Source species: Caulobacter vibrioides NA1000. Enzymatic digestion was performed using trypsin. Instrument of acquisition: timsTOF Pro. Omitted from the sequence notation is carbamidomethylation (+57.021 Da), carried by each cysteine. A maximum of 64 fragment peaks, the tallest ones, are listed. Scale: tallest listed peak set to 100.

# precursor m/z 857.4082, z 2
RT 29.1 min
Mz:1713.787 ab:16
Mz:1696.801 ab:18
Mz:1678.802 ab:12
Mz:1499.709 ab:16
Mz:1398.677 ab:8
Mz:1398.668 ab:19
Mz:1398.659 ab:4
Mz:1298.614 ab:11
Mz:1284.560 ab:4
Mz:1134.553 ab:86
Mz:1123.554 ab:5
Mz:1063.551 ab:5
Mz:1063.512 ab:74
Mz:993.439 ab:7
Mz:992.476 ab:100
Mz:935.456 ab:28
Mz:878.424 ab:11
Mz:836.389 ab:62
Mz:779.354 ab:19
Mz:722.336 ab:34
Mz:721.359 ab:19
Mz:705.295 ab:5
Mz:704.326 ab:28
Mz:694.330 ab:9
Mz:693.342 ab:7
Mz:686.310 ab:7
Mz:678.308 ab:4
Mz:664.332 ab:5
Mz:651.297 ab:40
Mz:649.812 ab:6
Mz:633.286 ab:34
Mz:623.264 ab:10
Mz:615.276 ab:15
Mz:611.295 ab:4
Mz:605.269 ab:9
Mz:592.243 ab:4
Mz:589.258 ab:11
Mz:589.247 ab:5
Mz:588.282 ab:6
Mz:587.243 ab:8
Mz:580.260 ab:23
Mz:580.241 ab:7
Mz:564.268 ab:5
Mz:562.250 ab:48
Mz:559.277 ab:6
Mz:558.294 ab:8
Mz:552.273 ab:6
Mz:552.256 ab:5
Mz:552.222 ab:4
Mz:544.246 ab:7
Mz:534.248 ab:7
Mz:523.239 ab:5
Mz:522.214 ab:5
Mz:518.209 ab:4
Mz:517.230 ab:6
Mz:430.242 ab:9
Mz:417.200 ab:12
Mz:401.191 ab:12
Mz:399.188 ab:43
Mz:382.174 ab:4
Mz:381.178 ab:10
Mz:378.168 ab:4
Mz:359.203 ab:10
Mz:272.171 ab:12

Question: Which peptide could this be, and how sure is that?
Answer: DVTTYAAGVDYQASPR, 99%

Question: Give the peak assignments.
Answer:
272.171 → y(2)
359.203 → y(3)
430.242 → y(4)
558.294 → y(5)
721.359 → y(6)
836.389 → y(7)
935.456 → y(8)
992.476 → y(9)
1063.512 → y(10)
1134.553 → y(11)
1398.668 → y(13)
1499.709 → y(14)
417.200 → b(4)
580.260 → b(5)
651.297 → b(6)
722.336 → b(7)
779.354 → b(8)
878.424 → b(9)
1284.560 → b(12)
399.188 → b(4)-H2O
562.250 → b(5)-H2O
633.286 → b(6)-H2O
704.326 → b(7)-H2O
378.168 → internal VDY

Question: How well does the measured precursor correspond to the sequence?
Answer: That is an error of +0.7 ppm, since the calculated m/z is 857.4076.

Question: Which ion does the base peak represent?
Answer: The ion y(9) gives the peak at m/z 992.476; it corresponds to the last 9 residues (GVDYQASPR), charge 1+.

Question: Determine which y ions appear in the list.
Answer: y2, y3, y4, y5, y6, y7, y8, y9, y10, y11, y13 and y14.

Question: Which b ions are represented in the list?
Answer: b4, b5, b6, b7, b8, b9 and b12.